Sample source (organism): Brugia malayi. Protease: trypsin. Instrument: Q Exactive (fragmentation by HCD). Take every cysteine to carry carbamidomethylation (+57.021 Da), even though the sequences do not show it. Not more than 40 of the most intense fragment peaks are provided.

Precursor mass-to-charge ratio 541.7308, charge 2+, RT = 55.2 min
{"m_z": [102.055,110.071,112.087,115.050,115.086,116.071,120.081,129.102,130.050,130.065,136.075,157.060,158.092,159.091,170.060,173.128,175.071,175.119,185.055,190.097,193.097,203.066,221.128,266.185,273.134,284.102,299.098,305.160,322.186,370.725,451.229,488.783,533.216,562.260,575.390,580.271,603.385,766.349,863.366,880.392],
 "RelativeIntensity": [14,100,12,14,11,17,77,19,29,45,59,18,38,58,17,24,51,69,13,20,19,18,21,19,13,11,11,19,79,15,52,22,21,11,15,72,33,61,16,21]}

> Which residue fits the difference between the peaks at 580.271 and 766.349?
The observed gap, 186.078, agrees with the residue mass of tryptophan (W), 186.079.

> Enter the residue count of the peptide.
The peptide has 8 residues.

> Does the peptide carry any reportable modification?
Modifications to report: none.

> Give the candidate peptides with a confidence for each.
DSNWEEFR - 99%

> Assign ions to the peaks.
y2	322.19
imm(F)	120.08
y4	580.27
y1	175.12
y5	766.35
imm(W)	159.09
y3	451.23
a2	175.07
y1-NH3	158.09
precursor-NH3++	533.22
y6	880.39
y2-NH3	305.16
b2	203.07
y6-NH3	863.37
imm(E)	102.06
b2-H2O	185.06
imm(R-NH3)	112.09
b3-H2O	299.10
y4-H2O	562.26

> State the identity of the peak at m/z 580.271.
Assignment for m/z 580.271: y4, i.e. the last 4 residues (EEFR), charge 1+.

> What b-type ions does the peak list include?
b2.

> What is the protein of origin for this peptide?
Bm6331 (Bm6331, A0A4E9F2S4), residues 301 to 308.